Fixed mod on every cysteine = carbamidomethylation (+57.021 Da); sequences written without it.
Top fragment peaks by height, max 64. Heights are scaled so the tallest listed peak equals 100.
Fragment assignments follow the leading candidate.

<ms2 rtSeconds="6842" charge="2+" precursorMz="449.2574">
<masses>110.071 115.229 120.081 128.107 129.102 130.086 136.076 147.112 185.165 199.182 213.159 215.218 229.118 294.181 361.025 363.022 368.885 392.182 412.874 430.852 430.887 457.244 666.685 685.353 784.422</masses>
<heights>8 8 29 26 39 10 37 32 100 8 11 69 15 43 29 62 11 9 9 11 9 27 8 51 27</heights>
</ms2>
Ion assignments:
imm. F 120.081
y1-H2O 129.102
y1-NH3 130.086
imm. Y 136.076
y1 147.112
a2 185.165
b2 213.159
internal-LD 229.118
y2 294.181
internal-LDY 392.182
y3 457.244
y5 685.353
y6 784.422
Potential peptides:
1. IVLDYFK 0.99
Calculated mass: 896.5008 Da | Precursor mass error: -0.6 ppm | Matched intensity: 63% | Neutral mass: 896.500 Da | Order not shown by the fragments: L3-D4

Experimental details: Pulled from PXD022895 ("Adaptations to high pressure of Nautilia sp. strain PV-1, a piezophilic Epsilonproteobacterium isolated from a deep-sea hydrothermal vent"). Organism: Nautilia sp. PV-1. The sample: strain: PV-1; material: cells; genome: NZ_CP026530. Peptides were produced with trypsin as the protease. Instrument used: Q Exactive HF.